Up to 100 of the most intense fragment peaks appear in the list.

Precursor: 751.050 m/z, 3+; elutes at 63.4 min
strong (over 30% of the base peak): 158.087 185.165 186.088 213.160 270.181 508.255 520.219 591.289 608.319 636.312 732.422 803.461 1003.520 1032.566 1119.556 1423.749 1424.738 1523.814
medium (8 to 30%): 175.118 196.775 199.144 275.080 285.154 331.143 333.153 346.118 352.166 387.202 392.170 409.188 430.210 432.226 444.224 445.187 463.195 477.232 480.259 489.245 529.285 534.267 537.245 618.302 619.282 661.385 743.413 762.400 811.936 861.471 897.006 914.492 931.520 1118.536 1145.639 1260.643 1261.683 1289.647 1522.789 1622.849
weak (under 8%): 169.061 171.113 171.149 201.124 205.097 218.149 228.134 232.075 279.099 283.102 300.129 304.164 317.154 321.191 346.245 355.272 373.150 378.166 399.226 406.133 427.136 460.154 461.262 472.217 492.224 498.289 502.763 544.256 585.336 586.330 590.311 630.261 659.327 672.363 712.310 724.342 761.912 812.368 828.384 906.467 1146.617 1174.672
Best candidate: NANC[Carbamidomethyl]AVVVYDITQAASLDKAK (0.99)
Modifications: carbamidomethylation on C4
Formula: C96H159N27O33S
Monoisotopic mass: 2250.1314 Da
Intensity explained: 26%
Bond coverage: 14 of 20
Organism: Sordaria macrospora
Order not shown by the fragments: N1-A2, A5-V6, Y9-D10, S16-D18, A20-K21
Assigned peaks: 218.149 (y2); 346.245 (y3); 661.385 (y6); 732.422 (y7); 803.461 (y8); 931.520 (y9); 1032.566 (y10); 1145.639 (y11); 1423.749 (y13); 1522.789 (y14); 761.912 (y14²⁺); 186.088 (b2); 300.129 (b3); 460.154 (b4); 630.261 (b6); 201.124 (y2-NH3); 914.492 (y9-NH3); 169.061 (b2-NH3); 283.102 (b3-NH3); 712.310 (b7-NH3); 331.143 (internal C[Carbamidomethyl]AV); 346.118 (internal ANC[Carbamidomethyl]); 378.166 (internal VYD); 430.210 (internal C[Carbamidomethyl]AVV); 445.187 (internal NC[Carbamidomethyl]AV); 477.232 (internal VVYD)
Likely also present: VLGLDPYASPEIAR (2+, m/z 750.91): 175.118 (y1); 213.160 (b2); 270.181 (b3); 498.289 (b5); 585.336 (y5); 672.363 (y6); 906.467 (y8); 1003.520 (y9); 1118.536 (y10)

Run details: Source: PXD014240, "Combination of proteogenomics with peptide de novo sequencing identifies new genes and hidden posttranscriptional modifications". Organism(s): Sordaria macrospora. Protein digestion was performed with trypsin.